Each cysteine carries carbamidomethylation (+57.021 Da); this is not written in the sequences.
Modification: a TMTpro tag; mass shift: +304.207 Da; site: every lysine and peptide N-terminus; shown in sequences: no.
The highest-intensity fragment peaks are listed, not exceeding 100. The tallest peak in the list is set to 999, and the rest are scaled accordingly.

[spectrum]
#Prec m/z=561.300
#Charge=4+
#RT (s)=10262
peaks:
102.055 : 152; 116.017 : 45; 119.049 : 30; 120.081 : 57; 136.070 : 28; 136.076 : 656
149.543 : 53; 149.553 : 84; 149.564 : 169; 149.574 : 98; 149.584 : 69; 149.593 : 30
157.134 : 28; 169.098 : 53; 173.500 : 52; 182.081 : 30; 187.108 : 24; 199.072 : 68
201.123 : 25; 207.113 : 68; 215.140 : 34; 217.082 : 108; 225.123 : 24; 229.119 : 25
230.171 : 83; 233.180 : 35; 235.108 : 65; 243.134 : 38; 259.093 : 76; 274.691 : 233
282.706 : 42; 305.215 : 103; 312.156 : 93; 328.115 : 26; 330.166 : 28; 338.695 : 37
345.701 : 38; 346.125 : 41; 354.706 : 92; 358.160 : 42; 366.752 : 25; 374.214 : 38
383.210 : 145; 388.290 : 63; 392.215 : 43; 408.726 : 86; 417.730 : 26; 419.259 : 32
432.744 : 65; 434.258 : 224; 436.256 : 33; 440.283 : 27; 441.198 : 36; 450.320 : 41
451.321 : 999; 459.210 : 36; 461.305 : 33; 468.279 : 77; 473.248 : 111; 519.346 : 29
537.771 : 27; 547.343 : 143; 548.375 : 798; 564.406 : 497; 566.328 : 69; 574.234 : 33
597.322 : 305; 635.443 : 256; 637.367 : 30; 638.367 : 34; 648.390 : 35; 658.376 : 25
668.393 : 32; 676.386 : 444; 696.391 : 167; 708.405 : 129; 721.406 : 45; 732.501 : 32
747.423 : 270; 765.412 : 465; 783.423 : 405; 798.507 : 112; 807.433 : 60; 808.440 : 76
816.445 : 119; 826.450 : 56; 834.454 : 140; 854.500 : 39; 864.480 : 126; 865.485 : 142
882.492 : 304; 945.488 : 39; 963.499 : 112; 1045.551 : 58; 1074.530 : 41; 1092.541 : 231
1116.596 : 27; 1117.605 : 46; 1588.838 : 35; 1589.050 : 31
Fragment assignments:
451.321	y1
548.375	y2
274.691	y2++
708.405	y3
354.706	y3++
434.258	b1
547.343	b2
676.386	b3
747.423	b4
834.454	b5
963.499	b6
1092.541	b7
658.376	b3-H2O
816.445	b5-H2O
945.488	b6-H2O
1074.530	b7-H2O
519.346	a2
648.390	a3
312.156	int LDT-H2O
328.115	int SEE-H2O
330.166	int LDT
346.125	int SEE
358.160	int ELD
459.210	int SEEL
102.055	E immonium
305.215	intact tag
Sequences that fit:
* ELEASEELDTICPK, probability 0.99
PTMs: only the fixed ones; Explained intensity: 41%; Cleavages seen: 10 of 13; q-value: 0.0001; Protein match: Glutaredoxin-3 (Glrx3, Q9CQM9); Taxon: Mus musculus

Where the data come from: Sampled organism(s): Mus musculus. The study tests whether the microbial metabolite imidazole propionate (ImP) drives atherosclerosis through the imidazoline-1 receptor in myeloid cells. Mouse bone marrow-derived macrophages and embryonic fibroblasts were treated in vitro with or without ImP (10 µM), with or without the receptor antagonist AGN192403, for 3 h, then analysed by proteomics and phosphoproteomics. The proteins were cleaved with trypsin. Peptides were fragmented with HCD and the spectra were recorded on Orbitrap Fusion.